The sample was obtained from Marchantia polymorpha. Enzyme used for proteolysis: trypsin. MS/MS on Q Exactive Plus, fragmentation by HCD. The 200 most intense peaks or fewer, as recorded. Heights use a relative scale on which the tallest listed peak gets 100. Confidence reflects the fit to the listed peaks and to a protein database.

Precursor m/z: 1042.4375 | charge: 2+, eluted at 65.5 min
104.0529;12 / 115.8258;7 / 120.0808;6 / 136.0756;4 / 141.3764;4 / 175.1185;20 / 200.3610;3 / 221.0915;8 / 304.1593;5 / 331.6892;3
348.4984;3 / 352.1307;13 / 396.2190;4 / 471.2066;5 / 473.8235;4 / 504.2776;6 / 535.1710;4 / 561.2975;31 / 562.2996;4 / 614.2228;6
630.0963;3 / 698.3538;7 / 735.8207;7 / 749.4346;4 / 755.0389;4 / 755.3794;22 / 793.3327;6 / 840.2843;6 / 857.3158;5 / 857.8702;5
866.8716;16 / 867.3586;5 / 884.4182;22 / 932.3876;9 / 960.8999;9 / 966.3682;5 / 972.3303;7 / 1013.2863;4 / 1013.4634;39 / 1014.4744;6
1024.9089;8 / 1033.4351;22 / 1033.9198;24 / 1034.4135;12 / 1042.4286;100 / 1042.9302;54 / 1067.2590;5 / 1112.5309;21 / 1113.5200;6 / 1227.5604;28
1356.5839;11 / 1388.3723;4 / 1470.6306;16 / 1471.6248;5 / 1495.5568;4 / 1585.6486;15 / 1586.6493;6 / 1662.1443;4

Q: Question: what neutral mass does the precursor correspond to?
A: 2082.860 Da, i.e. (m/z − 1.00728) × 2.

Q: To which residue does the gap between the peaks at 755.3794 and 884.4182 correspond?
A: The spacing comes out at 129.0388. That corresponds to glutamate (E), residue mass 129.0426.

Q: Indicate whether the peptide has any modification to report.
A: The answer is no.

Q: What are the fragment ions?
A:
104.0529	imm. M
120.0808	imm. F
136.0756	imm. Y
175.1185	y1
221.0915	b2
304.1593	y2
352.1307	b3
504.2776	y4
561.2975	y5
562.2996	y5 iso1
614.2228	b5
698.3538	y6
735.8207	y13^2+
755.3794	y7
793.3327	y14^2+
840.2843	b7-NH3
857.3158	b7
857.8702	y15-H2O^2+
866.8716	y15^2+
884.4182	y8
932.3876	y16^2+
960.8999	y17^2+
972.3303	b8
1013.4634	y9
1014.4744	y9 iso1
1033.4351	precursor-H2O^2+
1033.9198	precursor-NH3^2+
1034.4135	precursor-NH3^2+ iso1
1042.4286	precursor^2+
1042.9302	precursor^2+ iso1
1112.5309	y10
1227.5604	y11
1356.5839	y12
1470.6306	y13
1471.6248	y13 iso1
1585.6486	y14
1586.6493	y14 iso1

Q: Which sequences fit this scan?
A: YGMFDNEDVEEGHGSLER
Certainty: secure

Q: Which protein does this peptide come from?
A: Uncharacterized protein (Mp_1g18680, A0AAF6ARM8), residues 532 to 549.